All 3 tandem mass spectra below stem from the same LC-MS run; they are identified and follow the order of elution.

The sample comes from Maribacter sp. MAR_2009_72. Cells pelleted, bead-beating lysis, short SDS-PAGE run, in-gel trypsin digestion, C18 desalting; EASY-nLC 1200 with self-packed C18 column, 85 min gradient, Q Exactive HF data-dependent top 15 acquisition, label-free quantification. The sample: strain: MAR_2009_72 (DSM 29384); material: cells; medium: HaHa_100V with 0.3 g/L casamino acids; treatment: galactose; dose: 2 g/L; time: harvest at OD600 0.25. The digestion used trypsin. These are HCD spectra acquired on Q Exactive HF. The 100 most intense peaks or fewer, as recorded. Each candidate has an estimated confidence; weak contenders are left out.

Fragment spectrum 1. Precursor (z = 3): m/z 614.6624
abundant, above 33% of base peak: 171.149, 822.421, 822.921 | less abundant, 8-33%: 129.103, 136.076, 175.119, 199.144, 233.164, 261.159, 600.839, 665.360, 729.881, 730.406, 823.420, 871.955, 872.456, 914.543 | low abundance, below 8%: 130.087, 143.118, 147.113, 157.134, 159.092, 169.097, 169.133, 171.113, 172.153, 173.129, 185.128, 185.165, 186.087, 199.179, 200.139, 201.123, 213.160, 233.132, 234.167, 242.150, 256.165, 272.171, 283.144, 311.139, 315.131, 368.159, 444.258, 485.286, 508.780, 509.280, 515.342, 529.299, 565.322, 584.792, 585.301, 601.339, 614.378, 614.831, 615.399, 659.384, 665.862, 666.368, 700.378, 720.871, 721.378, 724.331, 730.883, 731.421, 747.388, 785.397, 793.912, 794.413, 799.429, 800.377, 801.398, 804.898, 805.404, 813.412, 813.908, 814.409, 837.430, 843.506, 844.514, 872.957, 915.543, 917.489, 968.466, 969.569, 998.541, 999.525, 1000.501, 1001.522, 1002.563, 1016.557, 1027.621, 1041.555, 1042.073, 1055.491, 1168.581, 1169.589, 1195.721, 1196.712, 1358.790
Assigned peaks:
  175.119 y1
  515.342 y4
  444.258 y8²⁺
  1016.557 y9
  508.780 y9²⁺
  565.322 y10²⁺
  600.839 y11²⁺
  665.360 y12²⁺
  729.881 y13²⁺
  793.912 y14²⁺
  822.421 y15²⁺
  871.955 y16²⁺
  199.144 b2
  256.165 b3
  700.378 y6-NH3
  998.541 y9-H2O
  999.525 y9-NH3
  720.871 y13-H2O²⁺
  785.397 y14-NH3²⁺
  813.412 y15-H2O²⁺
  813.908 y15-NH3²⁺
  171.149 a2
  143.118 internal-AV-CO
  157.134 internal-AI-CO
  171.113 internal-AV
  185.128 internal-AI
  186.087 internal-GQ
  315.131 internal-GQE
  172.153 a2 isotope
  509.280 y9²⁺ isotope
  601.339 y11²⁺ isotope
  665.862 y12²⁺ isotope
  666.368 y12²⁺ 2nd isotope
  721.378 y13-H2O²⁺ isotope
  794.413 y14²⁺ isotope
  814.409 y15-NH3²⁺ isotope
  822.921 y15²⁺ isotope
  823.420 y15²⁺ 2nd isotope
  872.456 y16²⁺ isotope
  872.957 y16²⁺ 2nd isotope
Candidates: {"VVGQEEAIEAVSDAIRR": 0.99}
Mods: none; Elemental formula: C77H132N24O28; Calculated mass: 1840.9643 Da; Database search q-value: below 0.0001; Precursor neutral mass: 1840.965 Da; Residues whose order the peaks leave open: A10-D13, A14-R16
Likely also present: FILSGGGTGGHIYPAIAIANELKR (4+), giving b2 261.159, y5 659.384, y7 843.506, y8 914.543, y9 1027.621, y11 1195.721

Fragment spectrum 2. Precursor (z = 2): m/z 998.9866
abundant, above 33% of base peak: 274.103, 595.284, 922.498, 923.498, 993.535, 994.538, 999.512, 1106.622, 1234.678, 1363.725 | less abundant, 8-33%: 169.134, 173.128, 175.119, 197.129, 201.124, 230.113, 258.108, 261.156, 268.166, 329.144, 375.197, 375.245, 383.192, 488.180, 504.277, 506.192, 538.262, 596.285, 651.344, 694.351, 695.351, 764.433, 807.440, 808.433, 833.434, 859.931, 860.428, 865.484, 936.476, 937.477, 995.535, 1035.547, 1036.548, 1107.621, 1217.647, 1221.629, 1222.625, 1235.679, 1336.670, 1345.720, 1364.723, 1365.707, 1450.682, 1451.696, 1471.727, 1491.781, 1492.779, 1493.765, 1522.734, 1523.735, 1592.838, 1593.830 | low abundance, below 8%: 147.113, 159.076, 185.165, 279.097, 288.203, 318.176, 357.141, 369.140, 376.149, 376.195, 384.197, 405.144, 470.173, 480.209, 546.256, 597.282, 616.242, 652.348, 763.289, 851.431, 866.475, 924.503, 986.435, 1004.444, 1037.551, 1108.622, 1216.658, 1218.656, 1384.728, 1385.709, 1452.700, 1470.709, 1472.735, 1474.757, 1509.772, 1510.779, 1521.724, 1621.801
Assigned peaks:
  175.119 y1
  288.203 y2
  504.277 y4
  651.344 y5
  764.433 y6
  865.484 y7
  922.498 y8
  993.535 y9
  1106.622 y10
  1234.678 y11
  1363.725 y12
  1491.781 y13
  1592.838 y14
  159.076 b2
  274.103 b3
  405.144 b4
  506.192 b5
  763.289 b7
  1004.444 b9
  1216.658 y11-H2O
  1217.647 y11-NH3
  1345.720 y12-H2O
  1474.757 y13-NH3
  488.180 b5-H2O
  616.242 b6-H2O
  986.435 b9-H2O
  173.128 internal-SL-CO
  201.124 internal-SL
  230.113 internal-TQ
  258.108 internal-QE
  652.348 y5 isotope
  923.498 y8 isotope
  924.503 y8 2nd isotope
  994.538 y9 isotope
  995.535 y9 2nd isotope
  1107.621 y10 isotope
  1108.622 y10 2nd isotope
  1218.656 y11-NH3 isotope
  1235.679 y11 isotope
  1364.723 y12 isotope
  1492.779 y13 isotope
  1593.830 y14 isotope
Candidates: {"SADMTQEQLAGTLFESLR": 0.99}
Mods: none; Elemental formula: C84H137N23O31S; Calculated mass: 1995.9572 Da; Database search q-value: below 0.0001; Precursor neutral mass: 1995.959 Da; Residues whose order the peaks leave open: S1-A2, E15-S16

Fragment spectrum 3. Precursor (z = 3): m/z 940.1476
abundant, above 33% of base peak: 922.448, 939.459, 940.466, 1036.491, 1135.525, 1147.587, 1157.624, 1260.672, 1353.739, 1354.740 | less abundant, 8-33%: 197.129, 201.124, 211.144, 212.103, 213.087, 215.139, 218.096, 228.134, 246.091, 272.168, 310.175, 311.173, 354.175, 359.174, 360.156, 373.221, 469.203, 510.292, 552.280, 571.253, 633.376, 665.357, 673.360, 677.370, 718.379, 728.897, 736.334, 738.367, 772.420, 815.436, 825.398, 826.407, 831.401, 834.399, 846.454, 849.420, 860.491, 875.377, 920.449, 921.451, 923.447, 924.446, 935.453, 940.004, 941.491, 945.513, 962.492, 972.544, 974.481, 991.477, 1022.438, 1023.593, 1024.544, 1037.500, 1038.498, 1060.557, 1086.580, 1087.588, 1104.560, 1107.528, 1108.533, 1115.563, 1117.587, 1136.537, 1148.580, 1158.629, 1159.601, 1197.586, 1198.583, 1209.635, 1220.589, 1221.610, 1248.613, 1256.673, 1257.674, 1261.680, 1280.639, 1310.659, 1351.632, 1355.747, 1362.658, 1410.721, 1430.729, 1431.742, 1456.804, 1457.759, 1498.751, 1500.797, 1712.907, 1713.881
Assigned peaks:
  846.454 y7
  945.513 y8
  1060.557 y9
  1147.587 y10
  1260.672 y11
  1456.804 y13
  728.897 y13²⁺
  972.544 y17²⁺
  246.091 b2
  875.377 b7
  1022.438 b8
  1135.525 b9
  1248.613 b10
  1362.658 b11
  1209.635 y21-H2O²⁺
  218.096 a2
  1107.528 a9
  311.173 internal-NPV
  1108.533 a9 isotope
  1136.537 b9 isotope
  1148.580 y10 isotope
  1261.680 y11 isotope
Candidates: {"MNHYETVFILNPVLSDVQIEETVK": 0.99}
Mods: none; Elemental formula: C127H200N30O40S; Calculated mass: 2817.4259 Da; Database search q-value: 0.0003; Precursor neutral mass: 2817.421 Da; Residues whose order the peaks leave open: M1-N2, H3-V7, P12-V13, Q18-K24
Likely also present: NMITEFIAANPDFPVANSLVYSIYK (3+), giving y2 310.175, b3 359.174, y4 510.292, y5 673.360, b6 736.334, b7 849.420, y9 1086.580, y10 1157.624, y12 1353.739